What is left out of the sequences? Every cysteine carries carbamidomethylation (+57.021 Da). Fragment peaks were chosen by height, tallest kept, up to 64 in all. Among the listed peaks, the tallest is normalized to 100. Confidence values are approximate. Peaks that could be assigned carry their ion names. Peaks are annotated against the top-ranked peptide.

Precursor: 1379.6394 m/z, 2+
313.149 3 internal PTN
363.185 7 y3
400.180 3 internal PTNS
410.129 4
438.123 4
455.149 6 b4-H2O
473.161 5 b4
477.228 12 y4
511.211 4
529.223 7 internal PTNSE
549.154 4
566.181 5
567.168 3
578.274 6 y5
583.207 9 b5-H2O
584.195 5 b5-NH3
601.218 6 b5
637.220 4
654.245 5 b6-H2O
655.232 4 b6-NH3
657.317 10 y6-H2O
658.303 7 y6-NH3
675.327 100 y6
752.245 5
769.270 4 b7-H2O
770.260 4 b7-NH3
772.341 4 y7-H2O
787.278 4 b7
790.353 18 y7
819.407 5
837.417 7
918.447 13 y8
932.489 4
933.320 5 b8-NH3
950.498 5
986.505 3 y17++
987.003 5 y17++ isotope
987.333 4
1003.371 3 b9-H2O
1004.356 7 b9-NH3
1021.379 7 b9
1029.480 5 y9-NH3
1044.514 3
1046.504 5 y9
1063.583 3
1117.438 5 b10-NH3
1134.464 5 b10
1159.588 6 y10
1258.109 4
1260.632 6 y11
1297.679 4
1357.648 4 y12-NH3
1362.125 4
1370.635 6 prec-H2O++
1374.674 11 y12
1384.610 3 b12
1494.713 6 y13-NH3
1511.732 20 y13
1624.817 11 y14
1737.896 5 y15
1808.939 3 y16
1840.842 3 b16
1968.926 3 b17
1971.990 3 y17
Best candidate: EDNNQADYAIIHNTLQKDPTNSEK (prob. 99%)
Chemical formula: C115H180N34O45; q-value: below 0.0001; Neutral mass: 2757.264 Da

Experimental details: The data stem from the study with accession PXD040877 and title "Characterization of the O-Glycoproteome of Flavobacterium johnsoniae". The sample originates from Flavobacterium johnsoniae UW101. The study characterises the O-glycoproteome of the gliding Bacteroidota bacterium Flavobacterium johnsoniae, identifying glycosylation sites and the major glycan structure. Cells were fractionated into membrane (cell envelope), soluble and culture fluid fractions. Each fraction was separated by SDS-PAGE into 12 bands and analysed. Experimental condition: strain: UW101; material: soluble fraction; extract: SDS-PAGE gel bands, trypsin digest. The peptides come from proteins digested with trypsin. The mass spectrometer was Orbitrap Fusion Lumos.